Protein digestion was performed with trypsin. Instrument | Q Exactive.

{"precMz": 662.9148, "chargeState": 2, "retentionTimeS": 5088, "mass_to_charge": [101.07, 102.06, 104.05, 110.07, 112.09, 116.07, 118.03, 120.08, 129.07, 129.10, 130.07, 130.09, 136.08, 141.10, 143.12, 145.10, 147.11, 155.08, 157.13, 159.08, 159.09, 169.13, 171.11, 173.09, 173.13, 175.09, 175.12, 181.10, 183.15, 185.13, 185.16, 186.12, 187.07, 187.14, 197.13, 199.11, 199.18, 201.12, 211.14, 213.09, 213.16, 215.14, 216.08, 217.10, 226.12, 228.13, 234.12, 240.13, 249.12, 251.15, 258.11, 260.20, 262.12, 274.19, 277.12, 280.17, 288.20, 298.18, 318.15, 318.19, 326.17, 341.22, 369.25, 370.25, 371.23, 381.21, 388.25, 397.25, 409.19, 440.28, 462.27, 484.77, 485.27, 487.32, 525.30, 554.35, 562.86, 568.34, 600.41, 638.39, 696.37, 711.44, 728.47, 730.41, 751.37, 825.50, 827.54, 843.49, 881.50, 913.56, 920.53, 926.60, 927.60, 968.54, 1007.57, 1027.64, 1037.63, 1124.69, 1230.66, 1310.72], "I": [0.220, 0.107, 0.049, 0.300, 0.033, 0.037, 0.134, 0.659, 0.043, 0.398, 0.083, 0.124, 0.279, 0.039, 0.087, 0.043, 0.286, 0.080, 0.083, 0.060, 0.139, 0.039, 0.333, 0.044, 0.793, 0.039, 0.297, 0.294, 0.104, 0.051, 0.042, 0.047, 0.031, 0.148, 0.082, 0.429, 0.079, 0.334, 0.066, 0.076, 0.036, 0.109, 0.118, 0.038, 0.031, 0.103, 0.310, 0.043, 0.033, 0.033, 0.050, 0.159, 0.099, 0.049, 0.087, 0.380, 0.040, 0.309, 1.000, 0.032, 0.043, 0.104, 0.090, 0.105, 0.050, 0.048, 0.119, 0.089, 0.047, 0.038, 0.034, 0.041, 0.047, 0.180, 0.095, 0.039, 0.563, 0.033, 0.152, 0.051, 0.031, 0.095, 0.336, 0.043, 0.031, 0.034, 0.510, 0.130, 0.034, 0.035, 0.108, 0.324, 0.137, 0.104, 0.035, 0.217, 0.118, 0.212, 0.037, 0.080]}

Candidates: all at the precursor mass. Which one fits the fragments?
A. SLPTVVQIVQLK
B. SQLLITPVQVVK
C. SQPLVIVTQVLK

(A)
The matched b and y ions number 13 for A, 1 for B and 5 for C.

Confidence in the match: 99%
Ion assignments: a_2 (173.13); y_10^2+ (562.86); y_7 (827.54); y_1-H2O (129.10); b_3-H2O (280.17); y_6 (728.47); b_2 (201.12); y_8 (926.60); b_3 (298.18); y_1 (147.11); immonium Q (101.07); y_9 (1027.64); y_10 (1124.69); y_4 (487.32); y_2 (260.20); y_5 (600.41); y_1-NH3 (130.09); y_3 (388.25); y_3-H2O (370.25); internal-VQI (341.22); y_6-NH3 (711.44); internal-PTVVQ (525.30); internal-PTVV (397.25); internal-PTVVQI (638.39); y_3-NH3 (371.23); b_4-H2O (381.21); internal-VVQI (440.28)